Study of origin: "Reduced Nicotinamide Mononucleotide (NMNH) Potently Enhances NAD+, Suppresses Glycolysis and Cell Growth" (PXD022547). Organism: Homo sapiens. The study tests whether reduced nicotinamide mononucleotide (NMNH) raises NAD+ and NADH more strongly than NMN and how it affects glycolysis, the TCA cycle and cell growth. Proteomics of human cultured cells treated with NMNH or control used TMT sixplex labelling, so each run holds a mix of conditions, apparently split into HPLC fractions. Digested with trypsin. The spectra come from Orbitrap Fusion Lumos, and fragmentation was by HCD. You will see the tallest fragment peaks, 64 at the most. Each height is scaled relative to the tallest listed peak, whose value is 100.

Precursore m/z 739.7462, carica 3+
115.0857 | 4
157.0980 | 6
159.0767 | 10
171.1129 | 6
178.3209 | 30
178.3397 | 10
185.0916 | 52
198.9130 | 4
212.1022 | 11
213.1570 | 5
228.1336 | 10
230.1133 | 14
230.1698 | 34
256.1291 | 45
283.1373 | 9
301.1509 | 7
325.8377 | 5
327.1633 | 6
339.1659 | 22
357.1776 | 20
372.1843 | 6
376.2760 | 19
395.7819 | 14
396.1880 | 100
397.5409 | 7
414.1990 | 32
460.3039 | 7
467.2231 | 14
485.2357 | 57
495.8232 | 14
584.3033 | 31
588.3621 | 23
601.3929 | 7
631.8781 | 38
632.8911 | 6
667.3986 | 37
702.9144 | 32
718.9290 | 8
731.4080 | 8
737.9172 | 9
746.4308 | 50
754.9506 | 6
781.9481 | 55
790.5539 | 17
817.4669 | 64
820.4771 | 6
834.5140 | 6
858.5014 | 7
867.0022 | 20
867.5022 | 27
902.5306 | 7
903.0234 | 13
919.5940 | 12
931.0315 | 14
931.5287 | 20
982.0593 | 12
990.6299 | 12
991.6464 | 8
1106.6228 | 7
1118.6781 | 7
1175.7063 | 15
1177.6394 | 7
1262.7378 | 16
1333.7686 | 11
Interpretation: (ac)-AAATGAVAASAASGQAEGK(tmt)K(tmt), probability 0.99
Chemical formula: C88[13C]8H163N25[15N]2O32 | Error: +0.1 ppm | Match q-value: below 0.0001 | Protein: SAFB-like transcription modulator (SLTM, Q9NWH9) | Protein's organism: Homo sapiens
Interpreted peaks: 157.0980 [a2] | 159.0767 [int(TG)] | 171.1129 [int(AV)] | 185.0916 [b2] | 212.1022 [int(ATG-18)] | 228.1336 [a3] | 230.1133 [int(ATG)] | 230.1698 [whole tag] | 256.1291 [b3] | 301.1509 [int(AATG)] | 339.1659 [b4-18] | 357.1776 [b4] | 376.2760 [y1] | 395.7819 [y3^2+] | 396.1880 [b5-18] | 414.1990 [b5] | 460.3039 [y4^2+] | 467.2231 [b6-18] | 485.2357 [b6] | 495.8232 [y5^2+] | 584.3033 [b7] | 588.3621 [y7^2+] | 631.8781 [y8^2+] | 667.3986 [y9^2+] | 702.9144 [y10^2+] | 737.9172 [y11-17^2+] | 746.4308 [y11^2+] | 781.9481 [y12^2+] | 790.5539 [y3] | 817.4669 [y13^2+] | 867.0022 [y14^2+] | 867.5022 [y14^2+ M+1] | 919.5940 [y4] | 931.0315 [y16^2+] | 931.5287 [y16^2+ M+1] | 990.6299 [y5] | 1175.7063 [y7] | 1262.7378 [y8]